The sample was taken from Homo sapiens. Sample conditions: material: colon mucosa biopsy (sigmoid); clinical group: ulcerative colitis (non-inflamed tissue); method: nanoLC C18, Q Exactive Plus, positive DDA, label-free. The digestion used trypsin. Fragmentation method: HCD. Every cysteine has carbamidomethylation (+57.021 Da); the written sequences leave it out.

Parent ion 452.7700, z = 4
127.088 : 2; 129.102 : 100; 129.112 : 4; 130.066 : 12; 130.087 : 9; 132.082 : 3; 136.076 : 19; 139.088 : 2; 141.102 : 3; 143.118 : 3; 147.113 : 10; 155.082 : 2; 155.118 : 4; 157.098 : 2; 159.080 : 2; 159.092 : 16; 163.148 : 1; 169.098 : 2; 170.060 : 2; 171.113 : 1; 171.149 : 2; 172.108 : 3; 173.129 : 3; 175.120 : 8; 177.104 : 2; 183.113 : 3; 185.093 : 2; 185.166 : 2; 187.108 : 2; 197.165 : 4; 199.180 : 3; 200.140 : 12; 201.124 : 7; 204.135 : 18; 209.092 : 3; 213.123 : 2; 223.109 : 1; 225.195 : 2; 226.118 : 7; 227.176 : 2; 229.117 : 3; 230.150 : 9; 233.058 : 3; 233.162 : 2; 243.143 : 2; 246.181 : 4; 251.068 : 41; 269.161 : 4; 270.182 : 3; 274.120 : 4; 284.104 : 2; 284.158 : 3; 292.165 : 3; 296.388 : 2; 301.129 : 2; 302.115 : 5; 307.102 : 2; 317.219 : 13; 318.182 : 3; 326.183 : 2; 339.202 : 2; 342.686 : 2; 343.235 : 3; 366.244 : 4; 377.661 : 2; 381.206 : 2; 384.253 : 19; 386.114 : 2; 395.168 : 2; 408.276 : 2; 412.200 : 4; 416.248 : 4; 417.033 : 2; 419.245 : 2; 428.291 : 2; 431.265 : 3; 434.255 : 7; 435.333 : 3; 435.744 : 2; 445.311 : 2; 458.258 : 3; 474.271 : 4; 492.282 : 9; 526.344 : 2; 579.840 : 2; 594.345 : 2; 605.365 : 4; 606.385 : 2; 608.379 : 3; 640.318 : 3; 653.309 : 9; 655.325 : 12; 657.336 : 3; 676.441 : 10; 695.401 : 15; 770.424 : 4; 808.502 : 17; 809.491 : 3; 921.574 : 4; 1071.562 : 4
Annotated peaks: 147.113 (y1), 204.135 (y2), 317.219 (y3), 445.311 (y4), 608.379 (y5), 808.502 (y7), 921.574 (y8), 230.150 (b2), 343.235 (b3), 458.258 (b4), 129.102 (y1-H2O), 130.087 (y1-NH3), 187.108 (y2-NH3), 428.291 (y4-NH3), 339.202 (y6-H2O^2+), 213.123 (b2-NH3), 492.282 (int. LSYK), 136.076 (imm(Y)), 159.092 (imm(W))
Interpretation: TKIDWNKILSYKIGK selected as M+1
Certainty: 0.90
Mods: none
Intensity explained: 42%
Neutral mass: 1807.051 Da (M+1 peak)
Order not fixed by the main ion series: T1-K2, W5-K7, L9-S10